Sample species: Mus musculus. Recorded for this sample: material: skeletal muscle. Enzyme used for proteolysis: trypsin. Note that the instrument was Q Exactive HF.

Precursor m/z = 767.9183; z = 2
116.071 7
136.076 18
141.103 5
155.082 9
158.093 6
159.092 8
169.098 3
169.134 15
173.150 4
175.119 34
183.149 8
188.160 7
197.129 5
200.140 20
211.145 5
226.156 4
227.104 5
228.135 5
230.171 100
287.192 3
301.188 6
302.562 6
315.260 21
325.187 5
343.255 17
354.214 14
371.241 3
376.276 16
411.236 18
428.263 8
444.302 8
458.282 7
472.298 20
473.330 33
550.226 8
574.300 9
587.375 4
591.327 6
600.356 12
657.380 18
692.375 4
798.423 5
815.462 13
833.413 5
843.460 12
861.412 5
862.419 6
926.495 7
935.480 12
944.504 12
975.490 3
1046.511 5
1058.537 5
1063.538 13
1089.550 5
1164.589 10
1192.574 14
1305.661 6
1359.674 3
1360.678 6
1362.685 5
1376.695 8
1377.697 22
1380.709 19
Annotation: y1 at 175.119, y3 at 371.241, y4 at 428.263, y5 at 591.327, y6 at 692.375, y8 at 935.480, y9 at 1063.538, y10 at 1192.574, b1 at 343.255, b2 at 472.298, b3 at 600.356, b4 at 657.380, b5 at 843.460, b6 at 944.504, b8 at 1164.589, y1-17 at 158.093, y3-17 at 354.214, y4-17 at 411.236, y5-17 at 574.300, y9-17 at 1046.511, b6-18 at 926.495, b7-18 at 1089.550, a1 at 315.260, a2 at 444.302, a5 at 815.462, internal-GP at 155.082, internal-PV-28 at 169.134, internal-PV at 197.129, Imm-Y at 136.076, Imm-W at 159.092, intact tag at 230.171
First choice: (+229.16)-IEQGWTYGPVR [0.99]
Modifications: a TMT 6/10/11-plex tag on the N-terminus
Bond coverage: 9 of 10
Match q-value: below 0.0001
Protein match: Ryanodine receptor 1 (Ryr1, E9PZQ0)
Residues: 888-898
Precursor neutral mass: 1533.822 Da